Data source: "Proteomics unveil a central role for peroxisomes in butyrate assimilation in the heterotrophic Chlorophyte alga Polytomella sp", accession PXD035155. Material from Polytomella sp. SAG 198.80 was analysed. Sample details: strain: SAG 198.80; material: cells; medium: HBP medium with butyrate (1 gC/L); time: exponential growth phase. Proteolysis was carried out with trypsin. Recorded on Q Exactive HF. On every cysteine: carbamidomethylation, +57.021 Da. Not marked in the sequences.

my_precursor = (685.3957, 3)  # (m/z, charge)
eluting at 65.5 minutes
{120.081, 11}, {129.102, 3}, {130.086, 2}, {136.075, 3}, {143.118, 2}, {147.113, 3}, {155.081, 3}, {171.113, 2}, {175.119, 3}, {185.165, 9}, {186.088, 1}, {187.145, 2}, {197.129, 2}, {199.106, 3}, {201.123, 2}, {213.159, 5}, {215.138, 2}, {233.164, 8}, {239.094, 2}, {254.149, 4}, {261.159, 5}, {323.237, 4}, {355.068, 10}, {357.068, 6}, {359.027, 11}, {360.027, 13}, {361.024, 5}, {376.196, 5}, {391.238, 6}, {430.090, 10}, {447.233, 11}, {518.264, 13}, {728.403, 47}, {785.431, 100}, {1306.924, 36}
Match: LFPGVLAPTLFLGPLAASGGR
Chance of being right: 0.90
Also possible: n/a
Modified residues: none; Mass error: -3.5 ppm; Explained intensity: 67%; Bond coverage: 7 of 20; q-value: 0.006; Protein match: Uncharacterized protein (PPAR00522_LOCUS15857, A0A7S0V787); Neutral mass: 2053.165 Da
Annotated peaks:
120.081 → Imm-F
143.118 → int(LG-28)
155.081 → int(PG)
171.113 → int(LG)
175.119 → y1
185.165 → int(VL-28)
187.145 → int(TL-28)
197.129 → int(TL-18)
199.106 → int(PT)
213.159 → int(VL)
215.138 → int(TL)
233.164 → a2
254.149 → int(PGV)
261.159 → b2
376.196 → y4
447.233 → y5
518.264 → y6
728.403 → y8
785.431 → y9